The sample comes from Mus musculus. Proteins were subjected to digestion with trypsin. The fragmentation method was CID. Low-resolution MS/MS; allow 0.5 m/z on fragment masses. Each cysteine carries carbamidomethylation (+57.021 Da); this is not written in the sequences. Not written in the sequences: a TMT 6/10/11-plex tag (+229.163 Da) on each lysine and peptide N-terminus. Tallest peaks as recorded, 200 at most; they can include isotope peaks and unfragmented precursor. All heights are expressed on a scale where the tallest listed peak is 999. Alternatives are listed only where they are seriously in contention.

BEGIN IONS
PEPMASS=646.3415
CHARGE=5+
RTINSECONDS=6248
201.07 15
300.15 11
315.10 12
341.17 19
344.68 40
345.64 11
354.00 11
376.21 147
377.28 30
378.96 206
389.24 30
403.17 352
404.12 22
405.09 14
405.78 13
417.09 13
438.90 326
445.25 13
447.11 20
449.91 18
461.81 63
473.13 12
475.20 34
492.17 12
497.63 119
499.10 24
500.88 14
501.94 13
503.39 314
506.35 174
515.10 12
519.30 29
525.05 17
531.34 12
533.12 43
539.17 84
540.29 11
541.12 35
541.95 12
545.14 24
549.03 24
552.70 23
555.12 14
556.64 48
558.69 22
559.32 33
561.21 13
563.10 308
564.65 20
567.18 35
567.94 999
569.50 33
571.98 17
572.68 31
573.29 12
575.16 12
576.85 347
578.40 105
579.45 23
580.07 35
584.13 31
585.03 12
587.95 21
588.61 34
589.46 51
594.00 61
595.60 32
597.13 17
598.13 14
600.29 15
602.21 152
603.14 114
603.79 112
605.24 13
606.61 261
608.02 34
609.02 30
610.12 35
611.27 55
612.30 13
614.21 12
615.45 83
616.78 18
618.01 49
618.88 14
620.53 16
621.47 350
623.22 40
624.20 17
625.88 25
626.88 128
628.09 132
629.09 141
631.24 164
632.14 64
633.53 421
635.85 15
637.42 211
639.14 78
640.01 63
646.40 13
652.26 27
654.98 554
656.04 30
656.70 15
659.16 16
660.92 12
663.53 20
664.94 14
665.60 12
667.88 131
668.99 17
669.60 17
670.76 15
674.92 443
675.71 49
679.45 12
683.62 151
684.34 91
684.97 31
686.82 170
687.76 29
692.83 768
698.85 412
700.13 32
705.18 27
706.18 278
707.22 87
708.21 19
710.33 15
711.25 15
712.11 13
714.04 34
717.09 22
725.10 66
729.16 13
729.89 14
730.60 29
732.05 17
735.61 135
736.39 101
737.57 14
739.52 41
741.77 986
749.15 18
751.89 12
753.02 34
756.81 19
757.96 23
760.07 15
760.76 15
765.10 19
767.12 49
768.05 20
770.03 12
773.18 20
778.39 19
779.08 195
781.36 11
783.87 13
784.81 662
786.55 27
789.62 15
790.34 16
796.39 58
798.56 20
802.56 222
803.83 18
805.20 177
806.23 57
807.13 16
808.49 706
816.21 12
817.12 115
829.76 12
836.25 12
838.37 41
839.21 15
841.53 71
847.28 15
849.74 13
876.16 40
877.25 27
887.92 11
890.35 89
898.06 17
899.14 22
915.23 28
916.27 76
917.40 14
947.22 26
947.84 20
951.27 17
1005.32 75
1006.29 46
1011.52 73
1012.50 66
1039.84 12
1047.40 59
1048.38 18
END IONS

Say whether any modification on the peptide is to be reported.
No, nothing to report.

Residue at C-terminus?
K (lysine).

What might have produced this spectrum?
DITFVAEFLTEHFNEAPDLYNRK
How sure: high

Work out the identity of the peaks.
376.21	y1
567.94	y7^2+
667.88	y9^2+
578.40	y12^3+
621.47	y13^3+
654.98	y14^3+
692.83	y15^3+
741.77	y16^3+
784.81	y17^3+
559.32	b3
633.53	b9^2+
817.12	b12^2+
890.35	b13^2+
377.28	y1 M+1

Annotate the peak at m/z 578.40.
Peak at m/z 578.40, assigned y12^3+: the last 12 residues (HFNEAPDLYNRK), charge 3+.

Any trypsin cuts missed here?
The sequence shows 1: after R22.

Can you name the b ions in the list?
b3, b9, b12 and b13.